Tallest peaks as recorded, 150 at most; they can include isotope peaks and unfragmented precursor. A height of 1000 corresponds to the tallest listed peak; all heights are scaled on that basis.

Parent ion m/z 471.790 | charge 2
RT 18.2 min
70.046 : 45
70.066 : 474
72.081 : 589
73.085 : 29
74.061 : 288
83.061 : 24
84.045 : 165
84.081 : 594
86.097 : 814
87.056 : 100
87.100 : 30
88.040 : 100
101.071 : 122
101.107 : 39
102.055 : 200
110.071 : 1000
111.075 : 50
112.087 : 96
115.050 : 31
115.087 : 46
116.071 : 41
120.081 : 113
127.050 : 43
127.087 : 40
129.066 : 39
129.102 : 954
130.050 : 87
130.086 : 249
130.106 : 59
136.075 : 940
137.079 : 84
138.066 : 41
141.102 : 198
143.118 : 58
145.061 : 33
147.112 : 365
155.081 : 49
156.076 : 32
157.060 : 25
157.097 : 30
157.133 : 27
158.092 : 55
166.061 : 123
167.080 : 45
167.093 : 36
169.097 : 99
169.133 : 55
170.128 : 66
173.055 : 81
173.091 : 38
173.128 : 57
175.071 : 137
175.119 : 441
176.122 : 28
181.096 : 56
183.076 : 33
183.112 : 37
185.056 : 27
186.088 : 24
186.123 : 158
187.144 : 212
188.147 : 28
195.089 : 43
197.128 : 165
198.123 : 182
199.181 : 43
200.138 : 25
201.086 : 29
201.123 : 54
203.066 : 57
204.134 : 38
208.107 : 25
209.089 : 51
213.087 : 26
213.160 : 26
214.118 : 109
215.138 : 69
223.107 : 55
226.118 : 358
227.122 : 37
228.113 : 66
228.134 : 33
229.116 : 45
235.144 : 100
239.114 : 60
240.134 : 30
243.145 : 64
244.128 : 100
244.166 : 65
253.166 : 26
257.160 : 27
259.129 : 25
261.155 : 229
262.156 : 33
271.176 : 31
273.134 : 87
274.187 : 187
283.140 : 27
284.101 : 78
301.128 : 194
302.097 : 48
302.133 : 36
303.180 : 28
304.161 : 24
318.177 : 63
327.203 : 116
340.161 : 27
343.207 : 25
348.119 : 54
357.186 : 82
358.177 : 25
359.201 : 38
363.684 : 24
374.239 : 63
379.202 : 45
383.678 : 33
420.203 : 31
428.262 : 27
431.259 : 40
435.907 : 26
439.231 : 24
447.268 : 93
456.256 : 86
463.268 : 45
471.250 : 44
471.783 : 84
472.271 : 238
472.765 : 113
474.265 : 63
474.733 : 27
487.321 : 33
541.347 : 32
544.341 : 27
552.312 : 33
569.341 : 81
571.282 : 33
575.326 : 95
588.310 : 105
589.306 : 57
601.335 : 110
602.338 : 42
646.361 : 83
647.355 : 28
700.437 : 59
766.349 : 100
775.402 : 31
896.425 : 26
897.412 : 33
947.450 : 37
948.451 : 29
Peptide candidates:
1. (+57.02)-GKNVLINK 55%
2. GK(+57.02)NVLINK 10%
Marked peaks (top candidate):
y1	147.112
y2	261.155
y3	374.239
y4	487.321
y4^2	244.166
y6	700.437
b1	115.050
b2	243.145
b3	357.186
b4	456.256
b5	569.341
y1-H2O	129.102
y1-NH3	130.086
y2-NH3	244.128
b2-NH3	226.118
b3-NH3	340.161
b4-NH3	439.231
b5-NH3	552.312
a1	87.056
a4	428.262
a5	541.347
prec-NH3^2	463.268
internal-NVL	327.203
imm(V)	72.081
imm(K-NH3)	84.081
imm(L/I)	86.097
imm(K)	101.107
imm(V) M+1	73.085
imm(L/I) M+1	87.100
y1-H2O M+1	130.106
b2-NH3 M+1	227.122
y2 M+1	262.156

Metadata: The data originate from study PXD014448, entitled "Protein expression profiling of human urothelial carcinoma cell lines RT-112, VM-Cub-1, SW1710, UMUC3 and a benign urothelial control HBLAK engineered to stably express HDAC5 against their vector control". The sample was sourced from Homo sapiens. Sample conditions: strain: HBLAK; material: cultured cells; genotype: empty vector control; health: benign urothelial; medium: CnT-Prime epithelial culture medium. Proteolytic enzyme: trypsin. Measured on Q Exactive (HCD).